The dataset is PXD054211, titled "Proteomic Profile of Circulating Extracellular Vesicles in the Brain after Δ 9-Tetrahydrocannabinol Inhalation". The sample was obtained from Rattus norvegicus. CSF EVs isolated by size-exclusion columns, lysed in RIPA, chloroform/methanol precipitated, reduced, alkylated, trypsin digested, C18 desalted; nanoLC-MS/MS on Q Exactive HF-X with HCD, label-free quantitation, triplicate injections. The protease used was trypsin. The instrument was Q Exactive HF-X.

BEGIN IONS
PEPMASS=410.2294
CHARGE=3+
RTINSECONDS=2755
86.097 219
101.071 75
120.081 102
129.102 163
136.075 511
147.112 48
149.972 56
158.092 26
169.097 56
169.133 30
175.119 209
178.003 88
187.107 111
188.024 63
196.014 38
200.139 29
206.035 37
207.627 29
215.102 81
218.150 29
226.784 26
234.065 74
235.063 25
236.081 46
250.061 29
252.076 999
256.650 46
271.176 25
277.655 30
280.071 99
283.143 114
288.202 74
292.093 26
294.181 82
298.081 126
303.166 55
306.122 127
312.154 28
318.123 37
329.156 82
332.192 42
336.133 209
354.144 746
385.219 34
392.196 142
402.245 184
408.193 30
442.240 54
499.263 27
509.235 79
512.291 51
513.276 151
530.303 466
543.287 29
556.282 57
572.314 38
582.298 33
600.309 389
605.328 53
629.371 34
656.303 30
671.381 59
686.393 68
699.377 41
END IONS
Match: GRDLTGVQNLR (prob. 99%)
Elemental formula: C50H89N19O17
Monoisotopic mass: 1227.6684 Da
Precursor mass error: -1.6 ppm
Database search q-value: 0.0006
Peptide ends: one end was not made by the enzyme
Order not shown by the fragments: G1-D3
Peak labels: immonium L/I = 86.097, immonium Q = 101.071, y1-NH3 = 158.092, y1 = 175.119, y2-NH3 = 271.176, y2 = 288.202, b3 = 329.156, y3-NH3 = 385.219, y3 = 402.245, b4 = 442.240, y4-H2O = 512.291, y4-NH3 = 513.276, y4 = 530.303, b5 = 543.287, a6 = 572.314, b6-H2O = 582.298, b6 = 600.309, y5 = 629.371, a7 = 671.381, y6 = 686.393, b7 = 699.377